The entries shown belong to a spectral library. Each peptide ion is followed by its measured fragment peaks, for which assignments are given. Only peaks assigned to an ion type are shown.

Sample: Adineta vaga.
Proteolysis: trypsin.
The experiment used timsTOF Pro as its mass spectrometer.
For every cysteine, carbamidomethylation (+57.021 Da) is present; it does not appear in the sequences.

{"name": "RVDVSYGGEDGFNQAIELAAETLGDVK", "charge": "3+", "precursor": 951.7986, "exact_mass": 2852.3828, "peaks": [[361.209, 13, "y3+"], [418.231, 29, "y4+"], [470.275, 21, "b4+"], [531.313, 16, "y5+"], [557.302, 16, "b5+"], [573.307, 6, "y11++"], [629.850, 9, "y12++"], [632.362, 47, "y6+"], [720.365, 28, "b6+"], [729.400, 6, "y14++"], [753.837, 12, "b14-H2O++"], [754.324, 10, "b14-NH3++"], [761.403, 61, "y7+"], [762.841, 65, "b14++"], [777.389, 9, "b7+"], [786.416, 6, "y15++"], [789.351, 5, "b15-H2O++"], [789.849, 14, "b15-NH3++"], [798.359, 100, "b15++"], [814.434, 7, "y8-H2O+"], [832.441, 96, "y8+"], [834.409, 12, "b8+"], [846.392, 12, "b16-NH3++"], [854.901, 38, "b16++"], [903.478, 98, "y9+"], [910.413, 6, "b17-H2O++"], [910.913, 11, "b17-NH3++"], [919.422, 60, "b17++"], [945.800, 12, "precursor-H2O+++"], [945.978, 6, "y18++"], [963.454, 12, "b9+"], [964.454, 14, "b9+ iso1"], [967.455, 8, "b18-NH3++"], [975.963, 22, "b18++"], [1002.971, 10, "b19-NH3++"], [1011.484, 21, "b19++"], [1011.982, 31, "b19++ iso1"], [1016.560, 67, "y10+"], [1046.998, 8, "b20++"], [1135.497, 6, "b11+"], [1145.609, 63, "y11+"], [1153.041, 9, "b22-H2O++"], [1162.051, 9, "b22++"], [1210.088, 6, "b23-NH3++"], [1258.691, 18, "y12+"], [1329.718, 11, "y13+"]]}
ID confidence: 0.99

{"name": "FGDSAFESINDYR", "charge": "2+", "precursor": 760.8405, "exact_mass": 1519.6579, "peaks": [[320.125, 23, "b3+"], [331.125, 18, "int GDSA"], [338.181, 43, "y2+"], [407.157, 13, "b4+"], [453.211, 9, "y3+"], [460.183, 26, "b5-H2O+"], [478.194, 41, "b5+"], [550.225, 8, "y4-NH3+"], [567.254, 47, "y4+"], [625.268, 22, "b6+"], [680.337, 31, "y5+"], [767.370, 84, "y6+"], [841.337, 8, "b8+"], [896.409, 100, "y7+"], [1043.479, 97, "y8+"], [1114.518, 33, "y9+"], [1201.546, 15, "y10+"]]}
ID confidence: 0.99

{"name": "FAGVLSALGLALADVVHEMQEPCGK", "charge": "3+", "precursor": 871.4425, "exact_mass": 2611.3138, "peaks": [[276.137, 34, "b3+"], [347.207, 46, "a4+"], [375.205, 48, "b4+"], [460.293, 20, "a5+"], [461.220, 13, "y4+"], [488.291, 18, "b5+"], [628.357, 22, "b7-H2O+"], [646.359, 20, "b7+"], [714.816, 23, "y12++"], [759.440, 47, "b8+"], [806.879, 16, "y14++"], [842.389, 26, "y15++"], [865.764, 13, "precursor-NH3+++"], [898.935, 14, "y16++"], [927.452, 84, "y17++"], [983.990, 27, "y18++"], [1019.506, 33, "y19++"], [1063.023, 78, "y20++"], [1119.565, 100, "y21++"], [1197.611, 17, "y23++"], [1198.109, 32, "y23++ iso1"]]}
ID confidence: 0.99